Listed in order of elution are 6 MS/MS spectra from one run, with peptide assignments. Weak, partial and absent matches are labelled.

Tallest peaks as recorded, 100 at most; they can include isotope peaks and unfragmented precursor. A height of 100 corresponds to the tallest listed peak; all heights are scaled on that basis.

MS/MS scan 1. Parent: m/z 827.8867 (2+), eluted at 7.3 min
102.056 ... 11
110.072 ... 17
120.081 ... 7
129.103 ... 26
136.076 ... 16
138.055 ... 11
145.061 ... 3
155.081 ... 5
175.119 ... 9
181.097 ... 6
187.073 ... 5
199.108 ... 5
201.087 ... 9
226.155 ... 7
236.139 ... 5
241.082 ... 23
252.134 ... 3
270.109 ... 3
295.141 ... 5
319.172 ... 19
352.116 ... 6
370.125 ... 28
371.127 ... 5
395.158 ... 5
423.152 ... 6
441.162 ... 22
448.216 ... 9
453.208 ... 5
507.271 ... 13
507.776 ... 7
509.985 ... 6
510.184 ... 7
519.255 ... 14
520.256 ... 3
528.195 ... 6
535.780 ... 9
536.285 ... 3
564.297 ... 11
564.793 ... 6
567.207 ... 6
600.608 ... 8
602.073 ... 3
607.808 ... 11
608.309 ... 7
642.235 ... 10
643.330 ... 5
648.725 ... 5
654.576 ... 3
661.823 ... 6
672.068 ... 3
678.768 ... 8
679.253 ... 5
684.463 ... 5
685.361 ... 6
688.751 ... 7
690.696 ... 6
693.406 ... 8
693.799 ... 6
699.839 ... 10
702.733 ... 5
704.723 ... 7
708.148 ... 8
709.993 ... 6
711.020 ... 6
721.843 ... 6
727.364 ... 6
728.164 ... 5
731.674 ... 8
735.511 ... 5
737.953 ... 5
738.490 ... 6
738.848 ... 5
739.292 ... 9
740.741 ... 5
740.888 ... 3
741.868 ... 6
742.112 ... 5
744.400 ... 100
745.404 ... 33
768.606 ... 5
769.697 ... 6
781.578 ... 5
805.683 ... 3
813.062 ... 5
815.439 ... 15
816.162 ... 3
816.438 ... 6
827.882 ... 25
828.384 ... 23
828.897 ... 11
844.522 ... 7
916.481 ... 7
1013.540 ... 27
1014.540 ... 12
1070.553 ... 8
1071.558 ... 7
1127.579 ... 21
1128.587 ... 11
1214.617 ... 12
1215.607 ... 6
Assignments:
m/z 175.119: y1+ +R
m/z 319.172: y3+ +SG
m/z 448.216: y4+ +E
m/z 519.255: y5+ +A
m/z 744.400: y7+ +PK
m/z 815.439: y8+ +A
m/z 916.481: y9+ +T
m/z 1013.540: y10+ +P
m/z 507.271: y10++
m/z 1070.553: y11+ +G
m/z 535.780: y11++
m/z 1127.579: y12+ +G
m/z 564.297: y12++
m/z 1214.617: y13+ +S
m/z 607.808: y13++
m/z 643.330: y14++ +A
m/z 241.082: b2+ +(-17.03)-QE
m/z 370.125: b3+ +E
m/z 441.162: b4+ +A
m/z 528.195: b5+ +S
m/z 642.235: b7+ +GG
m/z 739.292: b8+ +P
m/z 727.364: y7-NH3+
m/z 352.116: b3-H2O+
m/z 423.152: b4-H2O+
m/z 510.184: b5-H2O+
m/z 567.207: b6-H2O+
m/z 145.061: internal-SG
m/z 155.081: internal-GP
m/z 181.097: internal-PT-H2O
m/z 199.108: internal-PT
m/z 201.087: internal-EA
m/z 226.155: internal-PK
m/z 102.056: imm(E)
m/z 371.127: b3+ M+1
m/z 507.776: y10++ M+1
m/z 520.256: y5+ M+1
m/z 536.285: y11++ M+1
m/z 608.309: y13++ M+1
m/z 745.404: y7+ M+1
m/z 816.438: y8+ M+1
m/z 1014.540: y10+ M+1
m/z 1071.558: y11+ M+1
m/z 1128.587: y12+ M+1
Peptide matches:
1. (-17.03)-QEEASGGPTAPKAESGR (99%)
Cleavages seen: 13 of 16
Source protein: Vasodilator-stimulated phosphoprotein (VASP, P50552)

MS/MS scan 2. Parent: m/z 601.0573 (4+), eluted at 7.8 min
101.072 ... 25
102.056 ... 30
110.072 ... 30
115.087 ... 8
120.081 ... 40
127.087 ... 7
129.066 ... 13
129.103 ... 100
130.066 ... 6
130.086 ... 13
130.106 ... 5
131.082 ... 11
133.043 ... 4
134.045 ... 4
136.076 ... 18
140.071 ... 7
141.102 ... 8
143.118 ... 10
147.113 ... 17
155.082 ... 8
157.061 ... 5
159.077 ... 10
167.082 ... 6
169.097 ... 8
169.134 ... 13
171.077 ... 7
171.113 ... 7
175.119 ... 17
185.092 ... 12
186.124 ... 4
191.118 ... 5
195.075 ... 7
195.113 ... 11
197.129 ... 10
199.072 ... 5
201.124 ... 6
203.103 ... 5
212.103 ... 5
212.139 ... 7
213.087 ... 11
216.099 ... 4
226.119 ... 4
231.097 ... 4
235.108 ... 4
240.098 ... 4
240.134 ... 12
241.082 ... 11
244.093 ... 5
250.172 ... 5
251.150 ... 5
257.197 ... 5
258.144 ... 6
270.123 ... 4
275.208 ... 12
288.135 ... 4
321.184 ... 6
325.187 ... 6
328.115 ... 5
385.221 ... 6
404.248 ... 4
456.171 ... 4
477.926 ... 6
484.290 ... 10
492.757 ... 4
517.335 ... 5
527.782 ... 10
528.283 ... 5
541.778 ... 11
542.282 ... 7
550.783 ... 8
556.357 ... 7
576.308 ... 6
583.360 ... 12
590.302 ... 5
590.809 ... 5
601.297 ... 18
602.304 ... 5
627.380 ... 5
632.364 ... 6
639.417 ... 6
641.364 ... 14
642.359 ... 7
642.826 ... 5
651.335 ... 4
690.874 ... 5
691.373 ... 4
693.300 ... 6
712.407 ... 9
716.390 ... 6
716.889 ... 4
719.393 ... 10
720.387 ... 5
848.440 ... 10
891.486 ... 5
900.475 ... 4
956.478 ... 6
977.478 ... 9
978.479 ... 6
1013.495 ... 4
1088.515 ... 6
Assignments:
m/z 147.113: y1+ +K
m/z 275.208: y2+ +K
m/z 404.248: y3+ +E
m/z 517.335: y4+ +L
m/z 632.364: y5+ +D
m/z 719.393: y6+ +S
m/z 848.440: y7+ +E
m/z 977.478: y8+ +E
m/z 651.335: y11++ +PVQ
m/z 900.475: y16++
m/z 231.097: b2+ +ET
m/z 550.783: b10++
m/z 129.103: y1-H2O+
m/z 130.086: y1-NH3+
m/z 257.197: y2-H2O+
m/z 1088.515: y9-NH3+
m/z 642.826: y11-NH3++
m/z 213.087: b2-H2O+
m/z 328.115: b3-H2O+
m/z 456.171: b4-H2O+
m/z 541.778: b10-H2O++
m/z 590.302: b11-H2O++
m/z 102.056: a1+
m/z 203.103: a2+
m/z 325.187: internal-PVQ
m/z 101.072: imm(Q)
m/z 130.106: y1-H2O+ M+1
m/z 542.282: b10-H2O++ M+1
m/z 978.479: y8+ M+1
Peptide matches:
1. ETDQKKEAVAPVQEESDLEKK (99%)
Cleavages seen: 11 of 20
Source protein: Cytoplasmic dynein 1 intermediate chain 2 (DYNC1I2, Q13409)

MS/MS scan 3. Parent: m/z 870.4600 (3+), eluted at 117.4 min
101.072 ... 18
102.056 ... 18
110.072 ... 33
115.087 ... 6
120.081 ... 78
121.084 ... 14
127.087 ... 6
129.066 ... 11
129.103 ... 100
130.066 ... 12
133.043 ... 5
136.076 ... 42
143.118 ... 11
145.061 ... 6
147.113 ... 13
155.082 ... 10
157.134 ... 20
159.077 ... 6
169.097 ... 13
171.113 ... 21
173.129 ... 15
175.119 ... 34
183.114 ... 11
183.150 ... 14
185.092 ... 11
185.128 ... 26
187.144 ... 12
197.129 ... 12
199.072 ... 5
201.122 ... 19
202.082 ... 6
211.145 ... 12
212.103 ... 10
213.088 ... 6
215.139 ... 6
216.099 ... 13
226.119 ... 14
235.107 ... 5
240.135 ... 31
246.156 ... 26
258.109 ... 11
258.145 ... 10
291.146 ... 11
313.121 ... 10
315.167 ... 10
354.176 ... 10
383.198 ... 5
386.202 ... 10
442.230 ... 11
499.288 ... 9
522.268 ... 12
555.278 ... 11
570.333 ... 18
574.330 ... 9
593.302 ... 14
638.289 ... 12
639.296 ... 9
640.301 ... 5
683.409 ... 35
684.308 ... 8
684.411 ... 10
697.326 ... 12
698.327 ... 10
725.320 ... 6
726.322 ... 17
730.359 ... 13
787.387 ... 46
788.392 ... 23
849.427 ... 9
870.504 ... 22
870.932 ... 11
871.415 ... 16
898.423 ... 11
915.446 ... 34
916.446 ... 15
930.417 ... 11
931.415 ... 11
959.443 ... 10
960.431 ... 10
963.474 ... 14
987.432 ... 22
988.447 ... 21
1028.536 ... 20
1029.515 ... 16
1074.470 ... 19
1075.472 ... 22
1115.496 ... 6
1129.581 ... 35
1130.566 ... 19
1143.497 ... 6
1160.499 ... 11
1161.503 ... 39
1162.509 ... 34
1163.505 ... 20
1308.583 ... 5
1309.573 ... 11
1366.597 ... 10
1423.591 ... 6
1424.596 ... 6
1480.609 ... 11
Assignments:
m/z 175.119: y1+ +R
m/z 246.156: y2+ +A
m/z 522.268: y4+ +FE
m/z 593.302: y5+ +A
m/z 730.359: y6+ +H
m/z 787.387: y7+ +G
m/z 915.446: y8+ +Q
m/z 1028.536: y9+ +L
m/z 1129.581: y10+ +T
m/z 185.128: b2+ +IA
m/z 442.230: b5+ +AGE
m/z 570.333: b6+ +K
m/z 683.409: b7+ +I
m/z 898.423: y8-NH3+
m/z 849.427: y15-H2O++
m/z 157.134: a2+
m/z 258.109: internal-AGE
m/z 315.167: internal-GEK
m/z 386.202: internal-AGEK
m/z 555.278: internal-PLSQE
m/z 101.072: imm(Q)
m/z 102.056: imm(E)
m/z 110.072: imm(H)
m/z 120.081: imm(F)
m/z 121.084: imm(F) M+1
m/z 684.411: b7+ M+1
m/z 788.392: y7+ M+1
m/z 916.446: y8+ M+1
Peptide matches:
1. IAAGEKIPLSQEEITLQGHAFEAR with an M+1 precursor (85%)
Cleavages seen: 13 of 23
Source protein: Methylcrotonoyl-CoA carboxylase subunit alpha, mitochondrial (MCCC1, Q96RQ3)

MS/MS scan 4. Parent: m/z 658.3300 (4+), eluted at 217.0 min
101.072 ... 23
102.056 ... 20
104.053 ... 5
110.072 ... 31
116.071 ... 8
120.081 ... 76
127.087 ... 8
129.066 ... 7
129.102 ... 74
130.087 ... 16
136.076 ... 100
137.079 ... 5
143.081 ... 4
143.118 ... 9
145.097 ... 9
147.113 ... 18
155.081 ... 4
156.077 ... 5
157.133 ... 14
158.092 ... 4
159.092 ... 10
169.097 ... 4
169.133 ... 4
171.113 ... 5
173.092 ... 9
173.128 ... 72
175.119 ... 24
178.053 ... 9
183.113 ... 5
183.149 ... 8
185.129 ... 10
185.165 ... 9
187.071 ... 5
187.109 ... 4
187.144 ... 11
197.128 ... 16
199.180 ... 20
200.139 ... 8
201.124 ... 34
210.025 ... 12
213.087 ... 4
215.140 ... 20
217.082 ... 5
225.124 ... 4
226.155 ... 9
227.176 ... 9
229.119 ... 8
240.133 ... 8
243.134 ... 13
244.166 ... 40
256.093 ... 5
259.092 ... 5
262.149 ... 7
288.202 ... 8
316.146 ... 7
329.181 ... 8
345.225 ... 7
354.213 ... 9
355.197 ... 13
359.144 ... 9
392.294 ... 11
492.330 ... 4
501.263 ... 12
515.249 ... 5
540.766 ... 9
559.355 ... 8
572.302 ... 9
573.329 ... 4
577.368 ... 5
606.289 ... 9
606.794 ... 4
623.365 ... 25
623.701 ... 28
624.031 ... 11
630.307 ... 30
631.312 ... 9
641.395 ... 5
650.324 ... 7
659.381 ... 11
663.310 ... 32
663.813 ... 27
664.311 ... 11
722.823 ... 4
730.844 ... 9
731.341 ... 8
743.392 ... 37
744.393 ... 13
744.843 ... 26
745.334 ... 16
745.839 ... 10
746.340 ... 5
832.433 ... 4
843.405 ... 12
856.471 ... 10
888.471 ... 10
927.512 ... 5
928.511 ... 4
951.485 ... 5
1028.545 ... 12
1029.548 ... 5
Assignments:
m/z 147.113: y1+ +K
m/z 244.166: y2+ +P
m/z 501.263: y4+ +EQ
m/z 630.307: y5+ +E
m/z 743.392: y6+ +I
m/z 856.471: y7+ +I
m/z 927.512: y8+ +A
m/z 1028.545: y9+ +T
m/z 201.124: b2+ +SL
m/z 329.181: b3+ +Q
m/z 572.302: b5+ +KD
m/z 951.485: b8+ +LHE
m/z 540.766: b9++ +E
m/z 606.289: b10++ +M
m/z 745.334: b12++ +N(+0.98)Y
m/z 129.102: y1-H2O+
m/z 130.087: y1-NH3+
m/z 226.155: y2-H2O+
m/z 354.213: y3-H2O+
m/z 355.197: y3-NH3+
m/z 183.113: b2-H2O+
m/z 843.405: b14-H2O++
m/z 173.128: a2+
m/z 101.072: imm(Q)
m/z 102.056: imm(E)
m/z 104.053: imm(M)
m/z 110.072: imm(H)
m/z 136.076: imm(Y)
m/z 137.079: imm(Y) M+1
m/z 606.794: b10++ M+1
m/z 631.312: y5+ M+1
m/z 744.393: y6+ M+1
m/z 745.839: b12++ M+1
m/z 746.340: b12++ M+2
m/z 928.511: y8+ M+1
m/z 1029.548: y9+ M+1
Peptide matches:
1. SLQKDLHEEMN(+0.98)YITAIIEEQPK (65%)
2. SLQKDLHEEMNYITAIIEEQPK with an M+1 precursor (35%)
Either deamidation, or the instrument picked a heavier isotope.
Source protein: Protein farnesyltransferase/geranylgeranyltransferase type-1 subunit alpha (FNTA, P49354)

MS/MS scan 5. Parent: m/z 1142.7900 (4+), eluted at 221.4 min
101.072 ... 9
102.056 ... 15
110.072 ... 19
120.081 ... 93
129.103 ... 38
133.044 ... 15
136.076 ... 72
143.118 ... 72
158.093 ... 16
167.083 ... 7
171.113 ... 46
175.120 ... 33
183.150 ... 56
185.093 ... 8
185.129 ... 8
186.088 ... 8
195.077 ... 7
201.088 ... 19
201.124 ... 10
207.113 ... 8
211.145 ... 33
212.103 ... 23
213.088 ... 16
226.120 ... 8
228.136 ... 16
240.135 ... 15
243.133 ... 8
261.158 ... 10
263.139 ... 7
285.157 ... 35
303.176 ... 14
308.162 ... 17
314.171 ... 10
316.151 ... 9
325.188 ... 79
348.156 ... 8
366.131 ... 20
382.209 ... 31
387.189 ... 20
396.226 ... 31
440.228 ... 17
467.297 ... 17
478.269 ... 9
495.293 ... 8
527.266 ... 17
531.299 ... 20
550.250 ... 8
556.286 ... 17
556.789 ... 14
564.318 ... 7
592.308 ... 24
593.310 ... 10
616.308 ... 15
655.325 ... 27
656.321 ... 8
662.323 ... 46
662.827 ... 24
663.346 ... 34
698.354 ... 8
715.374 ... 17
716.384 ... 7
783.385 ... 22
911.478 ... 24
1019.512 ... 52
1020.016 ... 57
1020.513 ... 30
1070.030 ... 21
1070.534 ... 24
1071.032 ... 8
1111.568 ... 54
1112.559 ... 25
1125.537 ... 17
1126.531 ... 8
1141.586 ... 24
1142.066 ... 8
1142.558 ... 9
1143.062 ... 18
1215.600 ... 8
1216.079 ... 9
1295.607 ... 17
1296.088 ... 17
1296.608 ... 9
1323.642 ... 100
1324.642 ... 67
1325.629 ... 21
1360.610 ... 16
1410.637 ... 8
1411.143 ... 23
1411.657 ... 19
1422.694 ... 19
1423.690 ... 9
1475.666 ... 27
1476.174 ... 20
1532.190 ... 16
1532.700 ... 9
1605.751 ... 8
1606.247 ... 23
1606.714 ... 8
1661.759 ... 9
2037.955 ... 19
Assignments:
m/z 175.120: y1+ +R
m/z 303.176: y2+ +Q
m/z 440.228: y3+ +H
m/z 527.266: y4+ +S
m/z 655.325: y5+ +Q
m/z 783.385: y6+ +Q
m/z 911.478: y7+ +K
m/z 1111.568: y9+ +AE
m/z 556.286: y9++
m/z 1323.642: y11+ +PD
m/z 662.323: y11++
m/z 1422.694: y12+ +V
m/z 1019.512: y17++
m/z 1070.030: y18++ +T
m/z 1216.079: y20++ +YQ(+0.98)
m/z 1296.088: y21++ +C(+57.02)
m/z 1360.610: y22++ +E
m/z 1411.143: y23++ +T
m/z 1475.666: y24++ +E
m/z 1532.190: y25++ +L
m/z 171.113: b2+ +GL
m/z 285.157: b3+ +N
m/z 382.209: b4+ +P
m/z 495.293: b5+ +L
m/z 158.093: y1-NH3+
m/z 1125.537: y19-H2O++
m/z 1661.759: y27-NH3++
m/z 478.269: b5-NH3+
m/z 592.308: b6-NH3+
m/z 663.346: b7-NH3+
m/z 143.118: a2+
m/z 467.297: a5+
m/z 183.150: internal-PL-CO
m/z 185.093: internal-PD-CO
m/z 185.129: internal-LA
m/z 186.088: internal-NA
m/z 201.088: internal-AE
m/z 211.145: internal-PL
m/z 212.103: internal-NP
m/z 213.088: internal-PD
m/z 228.136: internal-LN
m/z 243.133: internal-LE
m/z 261.158: internal-FL
m/z 314.171: internal-LAE
m/z 316.151: internal-SDL
m/z 325.188: internal-LNP
m/z 348.156: internal-AEF
m/z 366.131: internal-YSD
m/z 387.189: internal-SDLA
m/z 396.226: internal-PLNA
m/z 616.308: internal-PFNKE
m/z 715.374: internal-PFNKEV
m/z 101.072: imm(Q)
m/z 102.056: imm(E)
m/z 110.072: imm(H)
m/z 120.081: imm(F)
m/z 133.044: imm(C(cam))
m/z 136.076: imm(Y)
m/z 556.789: y9++ M+1
m/z 593.310: b6-NH3+ M+1
m/z 662.827: y11++ M+1
m/z 1020.016: y17++ M+1
m/z 1020.513: y17++ M+2
m/z 1070.534: y18++ M+1
m/z 1071.032: y18++ M+2
m/z 1324.642: y11+ M+1
m/z 1423.690: y12+ M+1
m/z 1476.174: y24++ M+1
m/z 1532.700: y25++ M+1
Peptide matches:
1. GLNPLNAYSDLAEFLETEC(+57.02)YQ(+0.98)TPFNKEVPDAEKQQSHQR (90%)
2. GLNPLN(+0.98)AYSDLAEFLETEC(+57.02)YQTPFNKEVPDAEKQQSHQR (5%)
Same sequence; the site is what is uncertain.
Cleavages seen: 22 of 38
Source protein: Interferon-induced protein with tetratricopeptide repeats 3 (IFIT3, O14879)

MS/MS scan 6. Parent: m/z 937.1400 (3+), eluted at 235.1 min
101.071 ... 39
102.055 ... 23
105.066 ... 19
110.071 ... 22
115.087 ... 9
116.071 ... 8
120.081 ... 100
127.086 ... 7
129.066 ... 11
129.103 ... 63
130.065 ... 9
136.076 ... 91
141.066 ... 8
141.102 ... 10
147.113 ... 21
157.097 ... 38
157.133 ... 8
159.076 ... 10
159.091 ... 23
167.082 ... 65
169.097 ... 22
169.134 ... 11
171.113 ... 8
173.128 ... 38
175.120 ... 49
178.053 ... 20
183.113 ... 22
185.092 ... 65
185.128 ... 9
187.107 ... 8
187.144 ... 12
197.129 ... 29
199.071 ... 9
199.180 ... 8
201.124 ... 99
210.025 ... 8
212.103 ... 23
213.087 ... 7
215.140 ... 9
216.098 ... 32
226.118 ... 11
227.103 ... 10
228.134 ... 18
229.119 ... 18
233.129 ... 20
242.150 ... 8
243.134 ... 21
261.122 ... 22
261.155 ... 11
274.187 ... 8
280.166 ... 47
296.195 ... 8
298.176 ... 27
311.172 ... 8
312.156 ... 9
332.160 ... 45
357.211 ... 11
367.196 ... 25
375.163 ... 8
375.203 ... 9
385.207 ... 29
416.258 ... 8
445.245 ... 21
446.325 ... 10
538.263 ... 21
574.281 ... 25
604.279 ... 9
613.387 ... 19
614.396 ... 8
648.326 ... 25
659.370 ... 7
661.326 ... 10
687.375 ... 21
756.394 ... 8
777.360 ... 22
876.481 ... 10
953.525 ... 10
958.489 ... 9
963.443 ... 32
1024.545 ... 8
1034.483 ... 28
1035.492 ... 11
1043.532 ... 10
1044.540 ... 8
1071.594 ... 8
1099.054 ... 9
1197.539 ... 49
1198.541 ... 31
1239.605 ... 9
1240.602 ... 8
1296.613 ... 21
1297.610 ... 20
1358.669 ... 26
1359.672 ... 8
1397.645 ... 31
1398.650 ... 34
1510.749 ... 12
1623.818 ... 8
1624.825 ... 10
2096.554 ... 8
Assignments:
m/z 147.113: y1+ +K
m/z 648.326: y5+
m/z 777.360: y6+ +E
m/z 963.443: y7+ +W
m/z 1034.483: y8+ +A
m/z 1197.539: y9+ +Y
m/z 1296.613: y10+ +V
m/z 1397.645: y11+ +T
m/z 1510.749: y12+ +L
m/z 1623.818: y13+ +L
m/z 1099.054: y18++
m/z 229.119: b2+ +DL
m/z 129.103: y1-H2O+
m/z 201.124: a2+
m/z 298.176: a3+
m/z 332.160: internal-PYA
m/z 385.207: internal-PSLS
m/z 445.245: internal-PYAL
m/z 574.281: internal-PYALE
m/z 101.071: imm(Q)
m/z 102.055: imm(E)
m/z 136.076: imm(Y)
m/z 159.091: imm(W)
m/z 1035.492: y8+ M+1
m/z 1198.541: y9+ M+1
m/z 1297.610: y10+ M+1
m/z 1398.650: y11+ M+1
m/z 1624.825: y13+ M+1
Peptide matches:
1. DLPSLSPYALELLTVYAWEQGC(+57.02)RK (90%)
Cleavages seen: 12 of 23
Source protein: 2'-5'-oligoadenylate synthase 2 (OAS2, P29728)

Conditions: Sample organism: Homo sapiens. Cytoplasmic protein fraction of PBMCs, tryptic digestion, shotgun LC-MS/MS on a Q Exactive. Enzyme: trypsin. Tandem mass spectra were obtained by HCD.